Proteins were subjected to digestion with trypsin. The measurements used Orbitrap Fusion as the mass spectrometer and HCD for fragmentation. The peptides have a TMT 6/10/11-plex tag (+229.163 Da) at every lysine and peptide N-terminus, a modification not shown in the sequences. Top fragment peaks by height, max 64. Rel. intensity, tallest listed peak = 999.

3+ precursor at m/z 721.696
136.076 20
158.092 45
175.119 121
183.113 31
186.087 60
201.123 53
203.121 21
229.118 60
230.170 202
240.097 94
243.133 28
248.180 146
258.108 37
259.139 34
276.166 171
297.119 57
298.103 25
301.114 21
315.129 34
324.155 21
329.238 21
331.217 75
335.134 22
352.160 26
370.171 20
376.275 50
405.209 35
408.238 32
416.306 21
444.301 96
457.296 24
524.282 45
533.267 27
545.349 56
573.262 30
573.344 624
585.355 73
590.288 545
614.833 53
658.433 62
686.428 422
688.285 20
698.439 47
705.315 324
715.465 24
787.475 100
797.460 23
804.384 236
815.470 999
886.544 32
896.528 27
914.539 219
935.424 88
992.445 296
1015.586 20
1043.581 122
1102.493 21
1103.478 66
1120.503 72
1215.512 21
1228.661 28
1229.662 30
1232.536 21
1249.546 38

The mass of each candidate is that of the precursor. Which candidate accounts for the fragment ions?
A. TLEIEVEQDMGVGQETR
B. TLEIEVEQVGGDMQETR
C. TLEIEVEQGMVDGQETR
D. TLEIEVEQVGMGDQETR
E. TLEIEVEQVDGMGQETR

(C)
How many b and y ions does each candidate match? 15 for A, 14 for B, 19 for C, 15 for D and 15 for E.

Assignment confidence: confident
What each peak is:
  815.470 b5
  573.344 b3
  590.288 y5
  686.428 b4
  705.315 y6
  992.445 y9
  804.384 y7
  914.539 b6
  230.170 whole tag
  276.166 y2
  1043.581 b7
  175.119 y1
  787.475 a5
  444.301 b2
  240.097 int(EQ-H2O)
  935.424 y8
  331.217 b1
  1120.503 y10
  1103.478 y10-NH3
  658.433 a4
  229.118 int(EV)
  186.087 int(QG)
  297.119 int(EQG-H2O)
  545.349 a3
  201.123 int(EV-CO)
  158.092 y1-NH3
  1249.546 y11
  258.108 int(EQ)
  405.209 y3
  259.139 y2-NH3
  315.129 int(EQG)
  886.544 a6
  573.262 y5-NH3
  1229.662 b9+i
  243.133 int(LE)
  1228.661 b9
  896.528 b6-H2O
  533.267 y4
  797.460 b5-H2O
  416.306 a2
  301.114 int(DGQ)
  1102.493 y10-H2O
  688.285 y6-NH3
  1015.586 a7